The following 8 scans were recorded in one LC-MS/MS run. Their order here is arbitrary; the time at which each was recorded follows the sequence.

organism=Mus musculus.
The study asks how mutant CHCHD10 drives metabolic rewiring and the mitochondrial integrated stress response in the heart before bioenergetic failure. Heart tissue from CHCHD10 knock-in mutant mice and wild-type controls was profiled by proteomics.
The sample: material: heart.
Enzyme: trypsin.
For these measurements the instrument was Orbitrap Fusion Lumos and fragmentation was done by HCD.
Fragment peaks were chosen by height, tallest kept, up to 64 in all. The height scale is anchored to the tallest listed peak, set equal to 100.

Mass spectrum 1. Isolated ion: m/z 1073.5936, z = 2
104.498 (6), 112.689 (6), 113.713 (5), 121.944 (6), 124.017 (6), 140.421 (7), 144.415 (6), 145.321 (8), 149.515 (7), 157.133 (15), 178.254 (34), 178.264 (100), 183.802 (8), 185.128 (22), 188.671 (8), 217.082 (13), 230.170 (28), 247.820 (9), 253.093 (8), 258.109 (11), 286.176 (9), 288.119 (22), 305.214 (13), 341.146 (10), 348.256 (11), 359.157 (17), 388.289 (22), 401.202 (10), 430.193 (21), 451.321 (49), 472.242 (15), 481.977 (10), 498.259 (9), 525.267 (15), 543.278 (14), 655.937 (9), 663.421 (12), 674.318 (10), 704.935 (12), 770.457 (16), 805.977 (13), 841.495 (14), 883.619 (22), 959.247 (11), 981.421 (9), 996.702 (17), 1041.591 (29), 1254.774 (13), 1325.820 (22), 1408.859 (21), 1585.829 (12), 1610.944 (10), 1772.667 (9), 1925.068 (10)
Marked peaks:
| m/z | ion |
|---|---|
| 157.13 | a2 |
| 185.13 | b2 |
| 258.11 | internal DAA |
| 286.18 | b3 |
| 288.12 | internal TDA |
| 305.21 | intact tag |
| 359.16 | internal TDAA |
| 401.20 | b4 |
| 451.32 | y1 |
| 472.24 | b5 |
| 525.27 | b6-H2O |
| 543.28 | b6 |
| 674.32 | b7 |
| 883.62 | y2 |
| 996.70 | y3 |
| 1041.59 | prec-CH4SO++ |
| 1254.77 | y5 |
| 1325.82 | y6 |
| 1408.86 | y7-CH4SO |
| 1610.94 | y9-CH4SO |
Candidate sequences:
#1 AITDAAMM(+15.99)AEELK(+304.21)K(+304.21): good
#2 AITDAAM(+15.99)MAEELK(+304.21)K(+304.21): speculative
Recorded at 52.7 min

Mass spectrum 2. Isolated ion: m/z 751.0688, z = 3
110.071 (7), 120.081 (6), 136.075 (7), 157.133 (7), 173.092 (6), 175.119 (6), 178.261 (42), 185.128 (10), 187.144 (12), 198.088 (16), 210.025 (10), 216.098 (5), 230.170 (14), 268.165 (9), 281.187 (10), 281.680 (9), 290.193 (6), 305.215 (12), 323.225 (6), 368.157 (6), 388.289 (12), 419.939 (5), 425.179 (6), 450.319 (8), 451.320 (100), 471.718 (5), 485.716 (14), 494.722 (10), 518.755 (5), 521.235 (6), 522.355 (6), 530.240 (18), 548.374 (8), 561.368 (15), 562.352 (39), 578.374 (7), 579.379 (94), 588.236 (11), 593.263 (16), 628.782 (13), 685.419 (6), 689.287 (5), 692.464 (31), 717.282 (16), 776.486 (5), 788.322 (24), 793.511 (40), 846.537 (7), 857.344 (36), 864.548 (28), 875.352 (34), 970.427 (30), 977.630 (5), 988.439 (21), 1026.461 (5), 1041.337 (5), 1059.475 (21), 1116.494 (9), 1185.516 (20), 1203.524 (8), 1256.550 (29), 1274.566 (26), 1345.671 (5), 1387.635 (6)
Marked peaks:
| m/z | ion |
|---|---|
| 110.07 | imm H |
| 136.08 | imm Y |
| 157.13 | internal IA-CO |
| 173.09 | internal AT |
| 185.13 | internal IA |
| 198.09 | internal AGS-H2O |
| 216.10 | internal AGS |
| 281.68 | y2-NH3++ |
| 290.19 | y2++ |
| 305.22 | intact tag |
| 368.16 | b3 |
| 425.18 | b4 |
| 451.32 | y1 |
| 485.72 | b9-H2O++ |
| 494.72 | b9++ |
| 521.24 | b10-H2O++ |
| 530.24 | b10++ |
| 561.37 | y2-H2O |
| 562.35 | y2-NH3 |
| 579.38 | y2 |
| 588.24 | b5 |
| 593.26 | b12-H2O++ |
| 628.78 | b13-H2O++ |
| 689.29 | a6 |
| 692.46 | y3 |
| 717.28 | b6 |
| 776.49 | y4-NH3 |
| 788.32 | b7 |
| 793.51 | y4 |
| 846.54 | y5-H2O |
| 857.34 | b8-H2O |
| 864.55 | y5 |
| 875.35 | b8 |
| 970.43 | b9-H2O |
| 977.63 | y6 |
| 988.44 | b9 |
| 1059.48 | b10 |
| 1116.49 | b11 |
| 1185.52 | b12-H2O |
| 1203.52 | b12 |
| 1256.55 | b13-H2O |
| 1274.57 | b13 |
Candidate sequences:
#1 TEHGYEASIAGSAIATLQK(+304.21): firm
Recorded at 60.7 min

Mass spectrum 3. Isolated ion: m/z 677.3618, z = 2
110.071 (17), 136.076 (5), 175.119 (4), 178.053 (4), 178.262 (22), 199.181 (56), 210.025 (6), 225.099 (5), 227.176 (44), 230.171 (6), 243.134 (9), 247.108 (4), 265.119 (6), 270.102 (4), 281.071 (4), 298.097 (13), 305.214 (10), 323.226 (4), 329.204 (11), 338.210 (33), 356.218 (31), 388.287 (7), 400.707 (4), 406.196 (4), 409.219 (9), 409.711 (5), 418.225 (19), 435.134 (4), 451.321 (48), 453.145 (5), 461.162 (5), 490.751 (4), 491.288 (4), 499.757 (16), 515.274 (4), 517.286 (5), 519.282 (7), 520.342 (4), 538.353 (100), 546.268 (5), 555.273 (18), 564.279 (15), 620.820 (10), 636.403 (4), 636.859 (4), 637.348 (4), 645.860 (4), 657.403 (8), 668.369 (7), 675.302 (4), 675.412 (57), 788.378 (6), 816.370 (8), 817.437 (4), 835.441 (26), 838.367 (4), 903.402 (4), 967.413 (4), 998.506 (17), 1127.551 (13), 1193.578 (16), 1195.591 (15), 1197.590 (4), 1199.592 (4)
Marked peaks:
| m/z | ion |
|---|---|
| 110.07 | imm H |
| 136.08 | imm Y |
| 199.18 | a2 |
| 225.10 | internal HS |
| 227.18 | b2 |
| 243.13 | internal IE |
| 270.10 | internal C(+57.02)H-CO |
| 298.10 | internal C(+57.02)H |
| 305.21 | intact tag |
| 338.21 | b3-H2O |
| 356.22 | b3 |
| 406.20 | internal IEY |
| 409.22 | y4-H2O++ |
| 409.71 | y4-NH3++ |
| 418.23 | y4++ |
| 435.13 | internal EYC(+57.02)-H2O |
| 451.32 | y1 |
| 453.15 | internal EYC(+57.02) |
| 461.16 | internal YC(+57.02)H |
| 490.75 | y5-H2O++ |
| 491.29 | a4 |
| 499.76 | y5++ |
| 519.28 | b4 |
| 520.34 | y2-H2O |
| 538.35 | y2 |
| 555.27 | y6-H2O++ |
| 564.28 | y6++ |
| 620.82 | y7++ |
| 657.40 | y3-H2O |
| 675.41 | y3 |
| 788.38 | a6 |
| 816.37 | b6 |
| 817.44 | y4-H2O |
| 835.44 | y4 |
| 903.40 | b7 |
| 998.51 | y5 |
| 1127.55 | y6 |
Candidate sequences:
#1 LIEYC(+57.02)HSK(+304.21): firm
Recorded at 18.7 min

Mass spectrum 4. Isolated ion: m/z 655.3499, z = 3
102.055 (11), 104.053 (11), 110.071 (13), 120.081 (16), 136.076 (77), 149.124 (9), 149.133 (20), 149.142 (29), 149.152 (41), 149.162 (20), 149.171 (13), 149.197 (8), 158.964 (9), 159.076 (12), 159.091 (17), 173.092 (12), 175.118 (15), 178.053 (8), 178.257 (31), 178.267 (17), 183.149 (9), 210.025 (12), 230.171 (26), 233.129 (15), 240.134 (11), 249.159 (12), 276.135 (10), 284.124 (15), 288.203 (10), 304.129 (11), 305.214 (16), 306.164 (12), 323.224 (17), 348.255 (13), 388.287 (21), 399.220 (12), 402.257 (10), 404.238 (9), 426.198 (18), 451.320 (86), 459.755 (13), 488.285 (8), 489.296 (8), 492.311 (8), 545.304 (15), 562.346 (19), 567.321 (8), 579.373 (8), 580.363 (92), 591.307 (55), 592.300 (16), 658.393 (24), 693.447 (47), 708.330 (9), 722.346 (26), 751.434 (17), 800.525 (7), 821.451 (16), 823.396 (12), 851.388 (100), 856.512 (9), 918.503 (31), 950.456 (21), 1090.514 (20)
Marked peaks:
| m/z | ion |
|---|---|
| 102.06 | imm E |
| 104.05 | imm M |
| 136.08 | imm Y |
| 159.08 | internal GT |
| 305.21 | intact tag |
| 451.32 | y1 |
| 580.36 | y2 |
| 591.31 | b3 |
| 693.45 | y3 |
| 722.35 | b4 |
| 823.40 | a5 |
| 851.39 | b5 |
| 856.51 | y4 |
| 950.46 | b6 |
| 1090.51 | b8-H2O |
Candidate sequences:
#1 (+304.21)-GNDMQ(+0.98)VGTYIEK(+304.21): firm
Recorded at 57.3 min

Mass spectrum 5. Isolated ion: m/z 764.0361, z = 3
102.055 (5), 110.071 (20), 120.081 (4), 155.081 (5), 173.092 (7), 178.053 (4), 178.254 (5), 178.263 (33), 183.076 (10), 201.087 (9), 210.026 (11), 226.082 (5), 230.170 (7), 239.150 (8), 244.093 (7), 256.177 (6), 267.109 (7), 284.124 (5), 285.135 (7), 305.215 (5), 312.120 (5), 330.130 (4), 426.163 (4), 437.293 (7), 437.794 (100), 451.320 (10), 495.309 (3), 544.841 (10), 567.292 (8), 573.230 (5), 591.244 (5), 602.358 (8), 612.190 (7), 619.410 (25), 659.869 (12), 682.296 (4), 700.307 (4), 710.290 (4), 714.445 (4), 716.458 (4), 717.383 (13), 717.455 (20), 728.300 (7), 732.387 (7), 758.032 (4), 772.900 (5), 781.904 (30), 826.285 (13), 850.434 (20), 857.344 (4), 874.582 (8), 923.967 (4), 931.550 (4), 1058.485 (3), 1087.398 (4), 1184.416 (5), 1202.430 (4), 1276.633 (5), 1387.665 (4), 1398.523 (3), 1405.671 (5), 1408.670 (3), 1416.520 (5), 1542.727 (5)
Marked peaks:
| m/z | ion |
|---|---|
| 102.06 | a1 |
| 110.07 | imm H |
| 120.08 | imm F |
| 173.09 | a2 |
| 183.08 | b2-H2O |
| 201.09 | b2 |
| 226.08 | internal EN-H2O |
| 244.09 | internal EN |
| 256.18 | internal VR |
| 267.11 | internal HE |
| 285.14 | internal FH |
| 305.22 | intact tag |
| 312.12 | b3-H2O |
| 330.13 | b3 |
| 426.16 | b4-H2O |
| 437.79 | y5++ |
| 451.32 | y1 |
| 495.31 | y6++ |
| 544.84 | y7++ |
| 573.23 | b5-H2O |
| 591.24 | b5 |
| 602.36 | y8++ |
| 619.41 | y3 |
| 659.87 | y9++ |
| 700.31 | a6 |
| 710.29 | b6-H2O |
| 717.38 | y10++ |
| 728.30 | b6 |
| 758.03 | prec-H2O+++ |
| 772.90 | y11-H2O++ |
| 781.90 | y11++ |
| 850.43 | y12++ |
| 857.34 | b7 |
| 874.58 | y5 |
| 923.97 | y13++ |
| 1087.40 | b9 |
| 1184.42 | b10-H2O |
| 1202.43 | b10 |
| 1416.52 | b12 |
Candidate sequences:
#1 EAENFHEDDDVDVRPAK(+304.21): firm
Recorded at 25.6 min

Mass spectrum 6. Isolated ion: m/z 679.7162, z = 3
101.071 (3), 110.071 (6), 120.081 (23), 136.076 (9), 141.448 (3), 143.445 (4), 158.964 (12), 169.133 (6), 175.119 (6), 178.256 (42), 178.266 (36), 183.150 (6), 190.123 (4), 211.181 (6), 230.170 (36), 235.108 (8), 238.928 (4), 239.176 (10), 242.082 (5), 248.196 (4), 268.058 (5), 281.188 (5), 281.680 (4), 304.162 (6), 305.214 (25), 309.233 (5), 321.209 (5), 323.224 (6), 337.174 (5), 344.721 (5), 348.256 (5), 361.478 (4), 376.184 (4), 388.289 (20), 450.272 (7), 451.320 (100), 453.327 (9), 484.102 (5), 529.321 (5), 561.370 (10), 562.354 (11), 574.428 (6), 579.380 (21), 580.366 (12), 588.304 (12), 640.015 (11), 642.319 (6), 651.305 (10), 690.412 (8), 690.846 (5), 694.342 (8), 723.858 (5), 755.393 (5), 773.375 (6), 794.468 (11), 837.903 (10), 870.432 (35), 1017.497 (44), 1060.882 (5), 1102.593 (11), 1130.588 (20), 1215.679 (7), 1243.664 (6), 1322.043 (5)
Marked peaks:
| m/z | ion |
|---|---|
| 101.07 | imm Q |
| 120.08 | imm F |
| 281.68 | y2-NH3++ |
| 305.21 | intact tag |
| 376.18 | internal LDF |
| 451.32 | y1 |
| 561.37 | y2-H2O |
| 562.35 | y2-NH3 |
| 579.38 | y2 |
| 642.32 | b5 |
| 690.41 | y3-NH3 |
| 794.47 | y4 |
| 870.43 | b7 |
| 1017.50 | b8 |
| 1102.59 | a9 |
| 1130.59 | b9 |
| 1215.68 | a10 |
| 1243.66 | b10 |
Candidate sequences:
#1 RLDQELDFILSQQK(+304.21): firm
Recorded at 78.8 min

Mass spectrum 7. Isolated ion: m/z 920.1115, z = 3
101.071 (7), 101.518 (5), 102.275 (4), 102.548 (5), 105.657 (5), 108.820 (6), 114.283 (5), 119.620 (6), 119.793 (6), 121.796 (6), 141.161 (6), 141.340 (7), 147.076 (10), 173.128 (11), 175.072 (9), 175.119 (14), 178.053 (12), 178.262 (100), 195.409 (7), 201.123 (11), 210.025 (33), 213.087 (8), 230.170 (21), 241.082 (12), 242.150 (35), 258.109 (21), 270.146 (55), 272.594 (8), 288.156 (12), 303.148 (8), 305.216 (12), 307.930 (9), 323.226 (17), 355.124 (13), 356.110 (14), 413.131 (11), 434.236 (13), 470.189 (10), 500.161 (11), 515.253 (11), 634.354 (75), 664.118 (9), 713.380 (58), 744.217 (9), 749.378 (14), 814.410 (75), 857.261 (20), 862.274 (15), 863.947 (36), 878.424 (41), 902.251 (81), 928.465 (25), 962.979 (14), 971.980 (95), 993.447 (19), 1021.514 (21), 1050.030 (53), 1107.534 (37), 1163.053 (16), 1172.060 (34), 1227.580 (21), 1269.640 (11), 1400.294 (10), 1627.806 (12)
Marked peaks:
| m/z | ion |
|---|---|
| 101.07 | imm Q |
| 147.08 | a2 |
| 173.13 | internal SI-CO |
| 175.07 | b2 |
| 175.12 | y1 |
| 201.12 | internal SI |
| 242.15 | internal IQ |
| 258.11 | internal QE |
| 270.15 | b3-H2O |
| 288.16 | b3 |
| 305.22 | intact tag |
| 434.24 | y4 |
| 634.35 | y6 |
| 713.38 | y10++ |
| 749.38 | y7 |
| 814.41 | y12++ |
| 863.95 | y13++ |
| 878.42 | y8 |
| 928.47 | y14++ |
| 962.98 | y15-H2O++ |
| 971.98 | y15++ |
| 993.45 | y9 |
| 1021.51 | y16++ |
| 1050.03 | y17++ |
| 1107.53 | y18++ |
| 1163.05 | b19++ |
| 1172.06 | y19++ |
| 1227.58 | y20-NH3++ |
| 1627.81 | y12 |
Candidate sequences:
#1 SSIQEDGVSEVSDK(+304.21)DEDSLASTR: firm
Recorded at 39.9 min

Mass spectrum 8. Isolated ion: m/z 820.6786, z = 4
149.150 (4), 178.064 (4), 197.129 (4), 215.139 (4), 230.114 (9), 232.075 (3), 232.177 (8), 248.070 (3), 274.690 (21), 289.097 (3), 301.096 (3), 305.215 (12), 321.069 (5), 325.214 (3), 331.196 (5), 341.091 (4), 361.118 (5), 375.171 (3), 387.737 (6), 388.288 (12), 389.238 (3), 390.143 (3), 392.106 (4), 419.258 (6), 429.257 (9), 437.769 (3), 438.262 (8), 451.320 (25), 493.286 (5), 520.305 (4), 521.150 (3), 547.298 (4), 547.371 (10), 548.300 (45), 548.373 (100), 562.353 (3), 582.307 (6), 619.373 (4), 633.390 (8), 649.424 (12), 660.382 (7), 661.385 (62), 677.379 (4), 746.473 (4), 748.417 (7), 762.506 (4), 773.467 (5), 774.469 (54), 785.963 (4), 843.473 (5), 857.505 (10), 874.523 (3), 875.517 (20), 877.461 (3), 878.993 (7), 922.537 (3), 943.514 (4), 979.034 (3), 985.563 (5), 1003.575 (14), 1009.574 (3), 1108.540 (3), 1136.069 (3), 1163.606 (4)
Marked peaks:
| m/z | ion |
|---|---|
| 197.13 | internal LT-H2O |
| 215.14 | internal LT |
| 230.11 | internal TQ |
| 232.08 | internal C(+57.02)A |
| 248.07 | internal SC(+57.02) |
| 274.69 | y2++ |
| 289.10 | internal QC(+57.02) |
| 305.22 | intact tag |
| 321.07 | internal C(+57.02)C(+57.02) |
| 325.21 | y3++ |
| 361.12 | internal C(+57.02)AE |
| 375.17 | internal C(+57.02)LT |
| 390.14 | internal TQC(+57.02) |
| 392.11 | internal C(+57.02)C(+57.02)A |
| 419.26 | b1 |
| 451.32 | y1 |
| 520.31 | a2 |
| 521.15 | internal C(+57.02)C(+57.02)AE |
| 548.30 | b2 |
| 548.37 | y2 |
| 562.35 | internal K(+304.21)E |
| 619.37 | internal ADK(+304.21) |
| 633.39 | a3 |
| 649.42 | y3 |
| 661.39 | b3 |
| 677.38 | internal DK(+304.21)E |
| 746.47 | a4 |
| 748.42 | internal EADK(+304.21) |
| 762.51 | y4 |
| 774.47 | b4 |
| 785.96 | y8++ |
| 843.47 | y9++ |
| 857.51 | b5-H2O |
| 875.52 | b5 |
| 878.99 | y10++ |
| 922.54 | y5 |
| 943.51 | y11++ |
| 979.03 | y12++ |
| 985.56 | b6-H2O |
| 1003.58 | b6 |
| 1009.57 | y6 |
| 1136.07 | b14++ |
| 1163.61 | b7 |
Candidate sequences:
#1 (+304.21)-NEILTQC(+57.02)C(+57.02)AEADK(+304.21)ESC(+57.02)LTPK(+304.21): firm
Recorded at 55.8 min